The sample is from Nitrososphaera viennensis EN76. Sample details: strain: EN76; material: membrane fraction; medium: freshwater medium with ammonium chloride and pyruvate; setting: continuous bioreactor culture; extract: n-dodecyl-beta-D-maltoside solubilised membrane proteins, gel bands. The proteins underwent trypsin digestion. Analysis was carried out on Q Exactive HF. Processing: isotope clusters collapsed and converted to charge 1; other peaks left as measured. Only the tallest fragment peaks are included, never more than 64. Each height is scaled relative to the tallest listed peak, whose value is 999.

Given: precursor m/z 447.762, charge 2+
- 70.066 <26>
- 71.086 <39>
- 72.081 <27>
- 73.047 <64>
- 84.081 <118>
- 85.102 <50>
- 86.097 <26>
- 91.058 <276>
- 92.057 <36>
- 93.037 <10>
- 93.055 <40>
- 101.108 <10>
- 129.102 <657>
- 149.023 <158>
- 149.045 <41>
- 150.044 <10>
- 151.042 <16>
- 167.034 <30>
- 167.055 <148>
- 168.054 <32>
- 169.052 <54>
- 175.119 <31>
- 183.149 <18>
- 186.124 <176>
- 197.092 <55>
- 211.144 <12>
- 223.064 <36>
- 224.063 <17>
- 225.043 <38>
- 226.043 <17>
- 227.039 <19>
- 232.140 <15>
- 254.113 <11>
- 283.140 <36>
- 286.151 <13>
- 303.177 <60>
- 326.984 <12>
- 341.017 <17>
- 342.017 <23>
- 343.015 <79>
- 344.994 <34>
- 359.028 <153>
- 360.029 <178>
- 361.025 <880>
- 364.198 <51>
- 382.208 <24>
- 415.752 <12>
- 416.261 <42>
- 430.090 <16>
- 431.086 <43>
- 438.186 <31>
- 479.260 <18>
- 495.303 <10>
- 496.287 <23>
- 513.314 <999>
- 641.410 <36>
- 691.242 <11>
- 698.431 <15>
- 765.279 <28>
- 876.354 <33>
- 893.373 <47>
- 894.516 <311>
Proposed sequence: VN(-17.03)GKPIAGR
Confidence in the match: fair
Alternative assignments: -
Measured neutral mass: 893.509 Da
Annotated peaks: 175.119 y1; 232.140 y2; 303.177 y3; 416.261 y4; 513.314 y5; 641.410 y6; 698.431 y7; 197.092 b2; 254.113 b3; 382.208 b4; 479.260 b5; 286.151 y3-NH3; 496.287 y5-NH3; 364.198 b4-H2O; 894.516 precursor; 283.140 internal-N(-17.03)GK; 70.066 imm. P; 72.081 imm. V; 84.081 imm. K-NH3; 86.097 imm. L/I; 101.108 imm. K